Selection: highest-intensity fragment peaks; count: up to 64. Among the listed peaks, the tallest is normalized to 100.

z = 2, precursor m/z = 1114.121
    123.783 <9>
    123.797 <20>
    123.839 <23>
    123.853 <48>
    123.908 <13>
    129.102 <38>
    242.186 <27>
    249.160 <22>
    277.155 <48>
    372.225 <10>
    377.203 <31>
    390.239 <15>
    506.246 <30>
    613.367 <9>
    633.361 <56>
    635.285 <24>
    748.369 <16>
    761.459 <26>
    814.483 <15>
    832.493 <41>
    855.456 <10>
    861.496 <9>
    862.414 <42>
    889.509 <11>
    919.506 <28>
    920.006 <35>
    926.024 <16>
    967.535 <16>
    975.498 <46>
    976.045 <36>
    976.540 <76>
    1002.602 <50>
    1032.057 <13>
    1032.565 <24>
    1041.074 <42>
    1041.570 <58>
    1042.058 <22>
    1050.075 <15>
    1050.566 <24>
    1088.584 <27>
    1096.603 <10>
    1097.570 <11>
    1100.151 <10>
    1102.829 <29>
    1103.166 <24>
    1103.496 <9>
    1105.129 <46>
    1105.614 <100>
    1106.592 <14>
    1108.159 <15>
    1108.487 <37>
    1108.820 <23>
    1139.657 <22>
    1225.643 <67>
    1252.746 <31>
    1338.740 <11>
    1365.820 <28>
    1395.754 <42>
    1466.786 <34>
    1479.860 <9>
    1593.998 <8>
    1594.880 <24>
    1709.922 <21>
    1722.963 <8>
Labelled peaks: [(377.203, "y3 +TEK"), (506.246, "y4 +E"), (635.285, "y5 +E"), (748.369, "y6 +L"), (862.414, "y7 +N"), (975.498, "y8 +I"), (1088.584, "y9 +I"), (1225.643, "y10 +H"), (1338.740, "y11 +I"), (1395.754, "y12 +G"), (1466.786, "y13 +A"), (1594.880, "y14 +K"), (1709.922, "y15 +D"), (855.456, "y15(2+)"), (919.506, "y16(2+) +K"), (976.045, "y17(2+) +L"), (277.155, "b2 +YL"), (390.239, "b3 +L"), (633.361, "b5 +KD"), (761.459, "b6 +K"), (832.493, "b7 +A"), (889.509, "b8 +G"), (1002.602, "b9 +I"), (1139.657, "b10 +H"), (1252.746, "b11 +I"), (1365.820, "b12 +I"), (1479.860, "b13 +N"), (861.496, "b15(2+) +LE"), (926.024, "b16(2+) +E"), (976.540, "b17(2+) +T"), (1041.074, "b18(2+) +E"), (129.102, "y1-H2O"), (372.225, "b3-H2O"), (814.483, "b7-H2O"), (967.535, "b17-H2O(2+)"), (1032.057, "b18-H2O(2+)"), (1032.565, "b18-NH3(2+)"), (249.160, "a2"), (1105.614, "precursor-NH3(2+)"), (242.186, "internal LK"), (920.006, "y16(2+) iso1"), (1041.570, "b18(2+) iso1")]
Leading candidate: YLLKDKAGIHIINLEETEK (99%)
PTMs: none
Matched intensity: 76%
Bond coverage: 17 of 18
Neutral mass: 2226.227 Da
Residues whose order the peaks leave open: Y1-L2

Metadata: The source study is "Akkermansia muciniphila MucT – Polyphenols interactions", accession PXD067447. The sample originates from Akkermansia muciniphila ATCC BAA-835. Sample conditions: strain: MucT (ATCC BAA-835); material: cells; medium: basal medium; treatment: vehicle control; time: 21 h. The protease here was trypsin. Instrument: Orbitrap Exploris 480; fragmentation: HCD.